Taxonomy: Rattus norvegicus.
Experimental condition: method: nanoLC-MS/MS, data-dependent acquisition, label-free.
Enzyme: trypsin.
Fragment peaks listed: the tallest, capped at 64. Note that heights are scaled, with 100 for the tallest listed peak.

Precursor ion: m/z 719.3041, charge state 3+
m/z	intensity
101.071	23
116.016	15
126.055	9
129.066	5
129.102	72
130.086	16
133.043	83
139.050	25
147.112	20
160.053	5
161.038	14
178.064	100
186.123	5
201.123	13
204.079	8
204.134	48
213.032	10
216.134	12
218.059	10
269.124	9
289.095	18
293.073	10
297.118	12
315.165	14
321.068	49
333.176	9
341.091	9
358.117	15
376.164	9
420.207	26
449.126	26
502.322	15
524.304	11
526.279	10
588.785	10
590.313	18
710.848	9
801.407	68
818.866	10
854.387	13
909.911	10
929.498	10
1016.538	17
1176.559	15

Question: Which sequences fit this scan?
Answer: C[Carbamidomethyl]C[Carbamidomethyl]QAGC[Carbamidomethyl]GSVC[Carbamidomethyl]SKPNGLSEGK
Match confidence: near certain, 99%

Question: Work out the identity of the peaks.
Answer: a1 133.04; y1-H2O 129.10; y8 801.41; b2 321.07; y2 204.13; y4 420.21; b3 449.13; Q immonium 101.07; y1 147.11; int(C[Carbamidomethyl]Q) 289.10; y6 590.31; y10 1016.54; y1-NH3 130.09; y11 1176.56; y3-H2O 315.17; y17 2+ 854.39; int(LS) 201.12; int(SK) 216.13; a2 293.07; y11 2+ 588.79; int(GC[Carbamidomethyl]) 218.06; y16 2+ 818.87; y18-NH3 2+ 909.91; y9 929.50; int(C[Carbamidomethyl]SK) 376.16; y3 333.18; int(PNG) 269.12; int(AG) 129.07; y2-H2O 186.12